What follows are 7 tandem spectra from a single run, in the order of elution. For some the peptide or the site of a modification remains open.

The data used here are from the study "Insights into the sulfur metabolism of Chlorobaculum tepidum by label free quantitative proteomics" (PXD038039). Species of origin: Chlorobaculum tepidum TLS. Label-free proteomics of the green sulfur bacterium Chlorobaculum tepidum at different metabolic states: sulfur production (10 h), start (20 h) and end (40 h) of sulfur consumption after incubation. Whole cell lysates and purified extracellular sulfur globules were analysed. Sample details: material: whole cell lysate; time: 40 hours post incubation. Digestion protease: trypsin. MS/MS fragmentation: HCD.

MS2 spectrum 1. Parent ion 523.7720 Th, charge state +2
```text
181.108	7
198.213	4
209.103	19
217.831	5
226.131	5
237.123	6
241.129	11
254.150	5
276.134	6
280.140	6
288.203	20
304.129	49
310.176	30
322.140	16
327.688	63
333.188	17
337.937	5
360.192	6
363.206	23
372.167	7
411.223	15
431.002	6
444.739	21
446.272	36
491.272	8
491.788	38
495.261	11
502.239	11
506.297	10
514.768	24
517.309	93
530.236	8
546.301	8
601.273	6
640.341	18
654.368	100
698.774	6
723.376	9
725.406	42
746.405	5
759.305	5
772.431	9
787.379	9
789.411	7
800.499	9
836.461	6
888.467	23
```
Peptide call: YSAAIAASHR
Match probability: 0.60
Alternatives: -
Identified fragments:
304.129  b3-H2O
322.140  b3
327.688  y6^2+
363.206  y7^2+
514.768  precursor-H2O^2+
654.368  y6
725.406  y7

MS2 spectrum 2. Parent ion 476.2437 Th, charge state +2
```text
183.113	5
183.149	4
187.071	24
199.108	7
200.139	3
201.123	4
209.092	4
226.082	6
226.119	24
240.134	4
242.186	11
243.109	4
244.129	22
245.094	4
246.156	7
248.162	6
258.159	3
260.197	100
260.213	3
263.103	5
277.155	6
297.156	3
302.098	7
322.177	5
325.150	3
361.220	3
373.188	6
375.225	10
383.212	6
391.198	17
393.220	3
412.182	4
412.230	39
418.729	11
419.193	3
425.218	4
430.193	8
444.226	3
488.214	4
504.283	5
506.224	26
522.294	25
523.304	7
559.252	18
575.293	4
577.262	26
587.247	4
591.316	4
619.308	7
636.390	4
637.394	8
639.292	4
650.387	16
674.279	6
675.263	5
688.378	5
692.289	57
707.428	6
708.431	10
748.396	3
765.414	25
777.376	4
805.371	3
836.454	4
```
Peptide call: SLVGTM[Oxidation]AEK
Match probability: 0.80
Alternatives: -
Identified fragments:
183.113  b2-H2O
201.123  b2
577.262  y5-H2O
777.376  a8
805.371  b8

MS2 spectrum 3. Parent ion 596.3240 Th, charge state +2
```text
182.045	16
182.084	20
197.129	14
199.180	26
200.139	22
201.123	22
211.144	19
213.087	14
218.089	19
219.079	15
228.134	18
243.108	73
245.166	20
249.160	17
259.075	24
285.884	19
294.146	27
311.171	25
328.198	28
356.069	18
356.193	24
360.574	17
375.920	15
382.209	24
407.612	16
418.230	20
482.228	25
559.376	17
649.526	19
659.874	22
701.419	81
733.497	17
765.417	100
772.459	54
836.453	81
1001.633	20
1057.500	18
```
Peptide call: AGNLAGLLTSM[Oxidation]K
Match probability: 0.90
Alternatives: -
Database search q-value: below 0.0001
Identified fragments:
243.108  b3
294.146  y2
328.198  a4
356.193  b4
418.230  y4-CH4SO
482.228  y4
701.419  y7-CH4SO
765.417  y7
772.459  y8-CH4SO
836.453  y8

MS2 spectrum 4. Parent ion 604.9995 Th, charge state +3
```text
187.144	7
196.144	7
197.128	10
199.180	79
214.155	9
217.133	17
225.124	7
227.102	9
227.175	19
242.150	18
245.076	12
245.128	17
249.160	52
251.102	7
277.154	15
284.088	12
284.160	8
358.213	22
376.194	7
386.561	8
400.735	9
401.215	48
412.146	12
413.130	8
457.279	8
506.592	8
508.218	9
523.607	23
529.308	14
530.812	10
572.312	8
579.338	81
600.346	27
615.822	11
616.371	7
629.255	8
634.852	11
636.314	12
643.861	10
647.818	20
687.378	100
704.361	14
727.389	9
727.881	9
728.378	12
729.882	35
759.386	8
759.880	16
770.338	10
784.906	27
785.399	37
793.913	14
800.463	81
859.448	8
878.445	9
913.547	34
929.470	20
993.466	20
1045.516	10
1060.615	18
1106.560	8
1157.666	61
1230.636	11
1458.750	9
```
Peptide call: LLQGDEPFLLSAKPER
Match probability: 0.99
Alternatives: -
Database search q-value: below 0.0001
Identified fragments:
199.180  a2
214.155  int. LQ-CO
217.133  int. PF-CO
227.102  int. EP
227.175  b2
242.150  int. LQ
245.076  int. DE
245.128  int. PF
358.213  int. PFL
400.735  y7^2+
401.215  y3
457.279  y8^2+
529.308  y4
530.812  y9^2+
579.338  y10^2+
600.346  y5
634.852  y11-H2O^2+
643.861  y11^2+
687.378  y6
729.882  y13^2+
784.906  y14-H2O^2+
785.399  y14-NH3^2+
793.913  y14^2+
800.463  y7
913.547  y8
1060.615  y9
1157.666  y10
1458.750  y13
Likely interfering peptide: YLQLSTIDELKDM[Oxidation]AR/3 at m/z 604.65, with b2 277.154, y4 508.218, y5 636.314, y7 878.445, y8 993.466

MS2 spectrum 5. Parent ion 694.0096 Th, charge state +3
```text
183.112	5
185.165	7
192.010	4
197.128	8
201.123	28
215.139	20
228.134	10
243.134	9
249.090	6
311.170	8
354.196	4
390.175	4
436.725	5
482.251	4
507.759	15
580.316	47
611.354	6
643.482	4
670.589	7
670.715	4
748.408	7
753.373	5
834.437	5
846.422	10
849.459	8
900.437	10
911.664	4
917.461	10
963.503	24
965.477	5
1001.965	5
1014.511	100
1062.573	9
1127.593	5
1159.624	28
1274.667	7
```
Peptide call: LESDLTM[Oxidation]FIPAGSGHSVFR
Match probability: 0.90
Alternatives: -
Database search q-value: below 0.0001
Identified fragments:
215.139  a2
243.134  b2
249.090  int. TM[Oxidation]
507.759  y10^2+
846.422  y8
900.437  y9-NH3
917.461  y9
1014.511  y10
1127.593  y11
1274.667  y12

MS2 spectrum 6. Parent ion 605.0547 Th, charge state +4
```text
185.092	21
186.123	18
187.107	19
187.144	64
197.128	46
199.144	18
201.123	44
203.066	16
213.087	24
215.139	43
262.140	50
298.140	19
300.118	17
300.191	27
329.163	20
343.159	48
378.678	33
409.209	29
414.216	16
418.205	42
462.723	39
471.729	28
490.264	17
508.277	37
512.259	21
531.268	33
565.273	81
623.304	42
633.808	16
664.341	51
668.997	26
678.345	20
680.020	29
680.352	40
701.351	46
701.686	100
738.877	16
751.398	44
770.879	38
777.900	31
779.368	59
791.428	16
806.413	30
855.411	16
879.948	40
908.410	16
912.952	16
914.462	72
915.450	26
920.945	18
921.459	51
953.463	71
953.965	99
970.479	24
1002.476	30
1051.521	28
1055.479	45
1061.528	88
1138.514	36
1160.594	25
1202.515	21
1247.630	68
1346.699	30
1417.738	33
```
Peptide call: ISDPVM[Oxidation]FGHAVSVFYKDVFDK
Match probability: 0.90
Alternatives: -
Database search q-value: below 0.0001
Identified fragments:
201.123  b2
262.140  y2
298.140  b3-H2O
300.118  int. SDP
409.209  y3
490.264  y4-H2O
508.277  y4
531.268  y8^2+
623.304  y5
668.997  y17^3+
701.351  y18^3+
701.686  y18^3+ isotope
751.398  y6
777.900  y13^2+
806.413  y14^2+
879.948  y15^2+
914.462  y7
921.459  y16-CH4SO^2+
953.463  y16^2+
953.965  y16^2+ isotope
1051.521  y18^2+
1061.528  y8
1160.594  y9
1247.630  y10
1346.699  y11
1417.738  y12

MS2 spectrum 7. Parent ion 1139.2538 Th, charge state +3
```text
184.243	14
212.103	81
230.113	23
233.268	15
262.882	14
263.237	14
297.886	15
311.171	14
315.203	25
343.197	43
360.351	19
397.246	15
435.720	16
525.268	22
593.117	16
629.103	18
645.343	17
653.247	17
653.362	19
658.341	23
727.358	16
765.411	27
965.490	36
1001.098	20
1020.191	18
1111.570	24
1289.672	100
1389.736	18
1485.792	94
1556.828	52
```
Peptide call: GTALVDTVSSLLQESSAEAAPVPQVAEKFDVEK
Match probability: 0.90
Alternatives: -
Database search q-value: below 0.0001
Identified fragments:
212.103  b3-H2O
230.113  b3
315.203  a4
343.197  b4
525.268  int. PQVAE
645.343  y11^2+
653.362  int. PQVAEK
658.341  b7
765.411  y6
965.490  y8
1289.672  y11
1485.792  y13
1556.828  y14